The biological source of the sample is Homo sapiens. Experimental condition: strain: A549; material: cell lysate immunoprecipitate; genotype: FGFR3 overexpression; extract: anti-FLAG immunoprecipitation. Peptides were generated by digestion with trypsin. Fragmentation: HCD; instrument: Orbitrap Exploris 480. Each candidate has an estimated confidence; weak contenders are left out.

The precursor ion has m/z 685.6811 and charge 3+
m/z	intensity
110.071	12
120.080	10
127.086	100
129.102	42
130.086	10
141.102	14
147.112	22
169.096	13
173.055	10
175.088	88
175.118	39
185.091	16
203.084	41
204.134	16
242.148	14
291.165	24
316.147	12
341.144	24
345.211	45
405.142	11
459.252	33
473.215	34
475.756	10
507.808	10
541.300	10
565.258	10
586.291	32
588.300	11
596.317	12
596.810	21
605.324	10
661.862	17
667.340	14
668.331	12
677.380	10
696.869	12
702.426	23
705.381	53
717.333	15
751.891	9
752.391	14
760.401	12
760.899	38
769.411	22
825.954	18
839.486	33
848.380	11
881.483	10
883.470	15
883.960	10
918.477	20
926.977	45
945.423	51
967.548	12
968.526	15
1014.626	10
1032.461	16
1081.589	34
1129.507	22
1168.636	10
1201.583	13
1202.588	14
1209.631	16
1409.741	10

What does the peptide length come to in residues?
The peptide is 18 residues long.

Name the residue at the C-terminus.
R, that is, arginine.

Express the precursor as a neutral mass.
It comes to 2054.021 Da, via (m/z − 1.00728) × 3.

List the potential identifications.
AMSDLQSLQNQHTNALKR (0.99)

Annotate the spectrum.
175.118  y1 +R
702.426  y6
839.486  y7 +H
967.548  y8 +Q
1081.589  y9 +N
541.300  y9 2+
1209.631  y10 +Q
605.324  y10 2+
661.862  y11 2+ +L
1409.741  y12 +S
705.381  y12 2+
769.411  y13 2+ +Q
825.954  y14 2+ +L
883.470  y15 2+ +D
926.977  y16 2+ +S
203.084  b2 +AM
405.142  b4 +SD
475.756  y8-NH3 2+
596.317  y10-H2O 2+
596.810  y10-NH3 2+
696.869  y12-NH3 2+
760.401  y13-H2O 2+
760.899  y13-NH3 2+
918.477  y16-NH3 2+
175.088  a2
242.148  internal LQ
316.147  internal SDL
110.071  imm H

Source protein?
Disks large homolog 5 (DLG5, Q8TDM6), residues 198 to 215.